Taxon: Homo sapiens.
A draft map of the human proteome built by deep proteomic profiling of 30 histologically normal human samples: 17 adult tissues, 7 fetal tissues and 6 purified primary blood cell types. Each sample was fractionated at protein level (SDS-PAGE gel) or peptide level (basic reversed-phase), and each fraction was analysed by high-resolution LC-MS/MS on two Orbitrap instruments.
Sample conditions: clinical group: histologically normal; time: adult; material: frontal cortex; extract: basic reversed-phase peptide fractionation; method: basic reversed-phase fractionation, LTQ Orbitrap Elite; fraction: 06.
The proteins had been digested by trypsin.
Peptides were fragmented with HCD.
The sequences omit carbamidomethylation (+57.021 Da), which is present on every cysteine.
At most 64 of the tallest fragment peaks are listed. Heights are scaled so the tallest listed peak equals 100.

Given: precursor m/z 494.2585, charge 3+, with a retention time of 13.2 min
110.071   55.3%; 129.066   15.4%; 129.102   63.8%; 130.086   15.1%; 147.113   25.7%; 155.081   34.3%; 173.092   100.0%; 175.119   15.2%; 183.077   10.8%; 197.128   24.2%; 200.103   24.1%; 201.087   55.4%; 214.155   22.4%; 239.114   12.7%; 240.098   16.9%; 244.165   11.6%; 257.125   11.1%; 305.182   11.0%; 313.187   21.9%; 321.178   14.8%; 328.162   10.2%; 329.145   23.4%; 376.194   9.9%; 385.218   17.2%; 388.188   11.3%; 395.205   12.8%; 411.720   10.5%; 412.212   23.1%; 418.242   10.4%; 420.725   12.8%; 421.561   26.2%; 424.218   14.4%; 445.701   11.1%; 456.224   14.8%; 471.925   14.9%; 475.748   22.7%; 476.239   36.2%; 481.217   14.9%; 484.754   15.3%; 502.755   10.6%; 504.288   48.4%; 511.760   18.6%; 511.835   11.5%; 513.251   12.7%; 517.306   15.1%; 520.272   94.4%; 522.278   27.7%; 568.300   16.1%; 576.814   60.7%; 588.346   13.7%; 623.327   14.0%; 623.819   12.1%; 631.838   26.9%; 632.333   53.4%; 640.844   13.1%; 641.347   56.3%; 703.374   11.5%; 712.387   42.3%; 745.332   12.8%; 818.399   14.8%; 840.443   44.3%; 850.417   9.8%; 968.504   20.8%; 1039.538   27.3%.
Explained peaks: 147.113: y1 | 504.288: y4 | 641.347: y5 | 321.178: y5++ | 712.387: y6 | 840.443: y7 | 420.725: y7++ | 968.504: y8 | 484.754: y8++ | 1039.538: y9 | 520.272: y9++ | 576.814: y10++ | 640.844: y11++ | 201.087: b2 | 329.145: b3 | 129.102: y1-H2O | 130.086: y1-NH3 | 411.720: y7-H2O++ | 412.212: y7-NH3++ | 475.748: y8-H2O++ | 476.239: y8-NH3++ | 511.760: y9-NH3++ | 568.300: y10-NH3++ | 631.838: y11-H2O++ | 632.333: y11-NH3++ | 183.077: b2-H2O | 424.218: b4-H2O | 173.092: a2 | 200.103: int AQ | 257.125: int QQ | 313.187: int QLA | 328.162: int AQQ | 110.071: Imm-H
Putative IDs:
1. AEQLAQQAHSNRK [0.99]
Formula: C60H101N23O21 | Matched intensity: 70% | Source protein: Corticoliberin (CRH, P06850) | Measured neutral mass: 1479.754 Da